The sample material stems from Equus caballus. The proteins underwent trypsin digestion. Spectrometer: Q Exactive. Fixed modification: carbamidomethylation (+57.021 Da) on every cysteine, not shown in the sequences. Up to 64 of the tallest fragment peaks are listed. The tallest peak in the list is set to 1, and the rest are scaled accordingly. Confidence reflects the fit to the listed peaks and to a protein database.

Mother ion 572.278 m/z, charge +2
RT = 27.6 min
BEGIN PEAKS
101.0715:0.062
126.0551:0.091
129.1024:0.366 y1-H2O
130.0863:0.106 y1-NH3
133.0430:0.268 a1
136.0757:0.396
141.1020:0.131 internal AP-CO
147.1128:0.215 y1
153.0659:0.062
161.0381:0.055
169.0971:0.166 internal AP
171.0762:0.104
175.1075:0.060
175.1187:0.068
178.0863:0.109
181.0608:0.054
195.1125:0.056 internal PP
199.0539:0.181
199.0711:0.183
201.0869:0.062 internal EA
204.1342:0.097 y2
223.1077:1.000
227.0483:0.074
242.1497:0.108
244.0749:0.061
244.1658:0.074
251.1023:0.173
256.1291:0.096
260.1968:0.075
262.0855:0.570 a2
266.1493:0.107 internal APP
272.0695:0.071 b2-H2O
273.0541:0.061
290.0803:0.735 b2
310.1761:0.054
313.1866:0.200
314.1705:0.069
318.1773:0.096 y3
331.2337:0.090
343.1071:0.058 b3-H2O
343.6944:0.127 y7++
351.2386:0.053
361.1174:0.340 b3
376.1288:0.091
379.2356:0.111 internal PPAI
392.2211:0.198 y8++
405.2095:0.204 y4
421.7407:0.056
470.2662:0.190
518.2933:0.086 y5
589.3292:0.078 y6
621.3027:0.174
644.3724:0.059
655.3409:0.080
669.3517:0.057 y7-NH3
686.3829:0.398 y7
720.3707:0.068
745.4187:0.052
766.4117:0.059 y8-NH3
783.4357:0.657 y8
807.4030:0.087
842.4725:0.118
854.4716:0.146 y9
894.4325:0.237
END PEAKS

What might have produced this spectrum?
- CEAPPAISNGK (99%)
Probably co-isolated: SYSSVSCQVK, 2+, precursor 572.77. Ions: b2 251.1023, y5 621.3027, y6 720.3707, y7 807.4030, y8 894.4325